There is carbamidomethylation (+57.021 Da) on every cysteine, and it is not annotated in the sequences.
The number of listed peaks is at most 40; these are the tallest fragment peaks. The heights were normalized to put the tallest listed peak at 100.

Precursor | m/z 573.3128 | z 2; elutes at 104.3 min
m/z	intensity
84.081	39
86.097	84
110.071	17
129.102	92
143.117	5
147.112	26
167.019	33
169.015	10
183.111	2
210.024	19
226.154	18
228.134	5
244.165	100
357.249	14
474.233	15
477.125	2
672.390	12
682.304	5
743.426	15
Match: [Gln->pyro-Glu]-QYKAVTDLPK
Confidence: almost certain
Mods: cyclisation to pyroglutamate on the N-terminus
Formula: C53H84N12O16
Monoisotopic mass: 1144.6128 Da
Intensity explained: 81%
Stretches of unproven order: Q1-K3, V5-D7
Fragment matches: y1 = 147.112, y2 = 244.165, y3 = 357.249, y6 = 672.390, y7 = 743.426, b4 = 474.233, y1-H2O = 129.102, y2-H2O = 226.154, imm. K-NH3 = 84.081, imm. L/I = 86.097

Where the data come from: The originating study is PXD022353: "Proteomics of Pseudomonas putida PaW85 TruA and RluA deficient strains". The sample under study is from Pseudomonas putida KT2440. Conditions of this sample: strain: PaW85 (KT2440 isogenic); material: whole cells; genotype: wild type; medium: M9 glucose + casamino acids; time: mid-log phase. The peptides come from proteins digested with trypsin. The mass spectrometer used for acquisition was LTQ Orbitrap XL.